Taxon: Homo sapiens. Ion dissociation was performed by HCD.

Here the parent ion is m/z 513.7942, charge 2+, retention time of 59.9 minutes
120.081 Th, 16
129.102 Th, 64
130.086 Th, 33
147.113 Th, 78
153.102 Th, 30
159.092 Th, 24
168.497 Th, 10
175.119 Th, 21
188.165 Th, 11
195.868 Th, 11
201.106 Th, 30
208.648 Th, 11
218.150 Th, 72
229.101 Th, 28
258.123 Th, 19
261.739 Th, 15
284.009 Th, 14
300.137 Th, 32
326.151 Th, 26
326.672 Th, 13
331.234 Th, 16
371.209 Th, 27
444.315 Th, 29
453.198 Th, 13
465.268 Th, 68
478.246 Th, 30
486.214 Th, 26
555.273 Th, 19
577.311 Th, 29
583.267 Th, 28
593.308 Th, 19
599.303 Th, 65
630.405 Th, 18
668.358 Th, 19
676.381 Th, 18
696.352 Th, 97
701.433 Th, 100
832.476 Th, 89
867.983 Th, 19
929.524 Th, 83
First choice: PPMAWLLAK 99%
Modified residues: none | Elemental formula: C50H79N11O10S | Error: +0.6 ppm | Intensity explained: 80% | Backbone bonds with an ion: 8 of 8 | Protein: Polyunsaturated fatty acid lipoxygenase ALOX15 (ALOX15, P16050) | Taxon: Homo sapiens
Peak annotations:
120.081 Th, 16 unknown
129.102 Th, 64 y1-H2O
130.086 Th, 33 y1-NH3
147.113 Th, 78 y1
153.102 Th, 30 unknown
159.092 Th, 24 Imm-W
168.497 Th, 10 unknown
175.119 Th, 21 unknown
188.165 Th, 11 unknown
195.868 Th, 11 unknown
201.106 Th, 30 int PM-CO
208.648 Th, 11 unknown
218.150 Th, 72 y2
229.101 Th, 28 int PM
258.123 Th, 19 int AW
261.739 Th, 15 unknown
284.009 Th, 14 unknown
300.137 Th, 32 int PMA
326.151 Th, 26 b3
326.672 Th, 13 unknown
331.234 Th, 16 y3
371.209 Th, 27 int AWL
444.315 Th, 29 y4
453.198 Th, 13 unknown
465.268 Th, 68 y8 2+
478.246 Th, 30 unknown
486.214 Th, 26 int PMAW
555.273 Th, 19 a5
577.311 Th, 29 unknown
583.267 Th, 28 b5
593.308 Th, 19 unknown
599.303 Th, 65 int PMAWL
630.405 Th, 18 y5
668.358 Th, 19 a6
676.381 Th, 18 unknown
696.352 Th, 97 b6
701.433 Th, 100 y6
832.476 Th, 89 y7
867.983 Th, 19 unknown
929.524 Th, 83 y8